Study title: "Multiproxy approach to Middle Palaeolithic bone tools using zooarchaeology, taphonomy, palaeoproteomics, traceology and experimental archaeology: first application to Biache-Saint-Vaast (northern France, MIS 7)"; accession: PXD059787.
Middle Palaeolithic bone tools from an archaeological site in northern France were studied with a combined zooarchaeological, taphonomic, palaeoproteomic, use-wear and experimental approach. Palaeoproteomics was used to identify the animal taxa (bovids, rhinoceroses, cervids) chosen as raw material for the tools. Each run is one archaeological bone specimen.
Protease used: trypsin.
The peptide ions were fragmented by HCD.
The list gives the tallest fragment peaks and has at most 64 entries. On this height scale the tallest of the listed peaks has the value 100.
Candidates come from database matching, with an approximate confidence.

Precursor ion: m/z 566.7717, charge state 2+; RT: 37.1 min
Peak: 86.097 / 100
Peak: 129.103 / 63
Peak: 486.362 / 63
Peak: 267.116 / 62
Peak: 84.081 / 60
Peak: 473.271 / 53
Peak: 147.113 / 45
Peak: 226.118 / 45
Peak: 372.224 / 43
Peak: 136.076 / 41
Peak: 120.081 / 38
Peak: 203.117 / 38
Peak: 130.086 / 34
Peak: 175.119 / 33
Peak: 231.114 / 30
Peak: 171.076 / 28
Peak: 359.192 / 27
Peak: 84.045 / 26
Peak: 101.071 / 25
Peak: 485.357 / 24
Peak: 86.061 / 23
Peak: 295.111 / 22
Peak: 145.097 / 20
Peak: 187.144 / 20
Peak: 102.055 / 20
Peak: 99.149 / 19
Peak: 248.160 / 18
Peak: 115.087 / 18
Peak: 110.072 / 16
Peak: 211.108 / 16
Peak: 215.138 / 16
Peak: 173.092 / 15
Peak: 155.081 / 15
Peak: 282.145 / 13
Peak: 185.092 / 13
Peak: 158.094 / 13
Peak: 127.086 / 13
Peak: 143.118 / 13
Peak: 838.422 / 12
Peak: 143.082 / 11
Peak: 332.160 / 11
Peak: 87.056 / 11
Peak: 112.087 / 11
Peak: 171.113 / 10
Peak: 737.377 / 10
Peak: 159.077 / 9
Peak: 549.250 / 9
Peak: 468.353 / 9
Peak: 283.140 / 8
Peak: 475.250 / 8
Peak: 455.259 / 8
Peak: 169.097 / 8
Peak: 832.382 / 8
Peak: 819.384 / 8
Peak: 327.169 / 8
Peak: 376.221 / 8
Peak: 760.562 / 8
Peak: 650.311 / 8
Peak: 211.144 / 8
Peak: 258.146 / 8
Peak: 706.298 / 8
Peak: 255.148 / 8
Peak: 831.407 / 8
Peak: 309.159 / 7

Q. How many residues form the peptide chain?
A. The peptide is 9 residues long.

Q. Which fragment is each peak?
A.
147.113 y1 +K
248.160 y2 +T
376.221 y3 +Q
473.271 y4 +P
737.377 y6 +TY
838.422 y7 +T
295.111 b2 +M(ox)F
129.103 y1-H2O
130.086 y1-NH3
359.192 y3-NH3
455.259 y4-H2O
231.114 b2-CH4SO
332.160 b3-CH4SO
267.116 a2
327.169 internal-PQT
84.045 imm Q-NH3
84.081 imm K-NH3
101.071 imm Q
120.081 imm F
136.076 imm Y

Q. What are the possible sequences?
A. M(ox)FTTYPQTK 99%